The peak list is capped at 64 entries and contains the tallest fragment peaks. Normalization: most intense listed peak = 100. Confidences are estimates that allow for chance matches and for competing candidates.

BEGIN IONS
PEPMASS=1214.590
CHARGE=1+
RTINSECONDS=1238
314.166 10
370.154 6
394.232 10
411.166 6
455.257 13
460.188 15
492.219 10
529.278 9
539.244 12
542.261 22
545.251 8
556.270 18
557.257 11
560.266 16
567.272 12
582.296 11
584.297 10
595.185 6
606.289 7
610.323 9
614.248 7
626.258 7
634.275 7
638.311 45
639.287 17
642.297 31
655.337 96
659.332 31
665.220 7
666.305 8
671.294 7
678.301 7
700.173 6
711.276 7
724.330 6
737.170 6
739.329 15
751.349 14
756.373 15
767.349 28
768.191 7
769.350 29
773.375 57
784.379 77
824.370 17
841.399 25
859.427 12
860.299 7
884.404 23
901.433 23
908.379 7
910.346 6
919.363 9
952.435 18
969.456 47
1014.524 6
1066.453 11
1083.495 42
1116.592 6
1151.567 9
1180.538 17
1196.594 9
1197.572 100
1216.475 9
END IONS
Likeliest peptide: AEIQNVEGQNL (99%)
PTMs: none
Molecular formula: C50H83N15O20
Theoretical neutral mass: 1213.5939 Da
Matched intensity: 61%
From protein: Nuclear body protein SP140 (SP140, Q13342)
Observed mass: 1213.583 Da
Order not fixed by the main ion series: A1-E2
Labelled peaks:
mz,ion
1197.572,parent-NH3
655.337,b6
784.379,b7
773.375,y7
969.456,b9
638.311,b6-NH3
1083.495,b10
659.332,y6
767.349,b7-NH3
841.399,b8
901.433,y8
884.404,y8-NH3
556.270,b5
952.435,b9-NH3
824.370,b8-NH3
560.266,y5
455.257,internal-IQNV
539.244,b5-NH3
314.166,b3
1196.594,parent-H2O
1014.524,y9

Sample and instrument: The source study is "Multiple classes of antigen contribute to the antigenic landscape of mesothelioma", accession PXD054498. organism=Homo sapiens. The sample: material: pleural effusion cells; clinical group: epithelioid malignant pleural mesothelioma; extract: HLA class I peptides (W6/32 immunoprecipitation). Protease digestion: not performed. MS/MS acquired on Bruker Daltonics timsTOF series.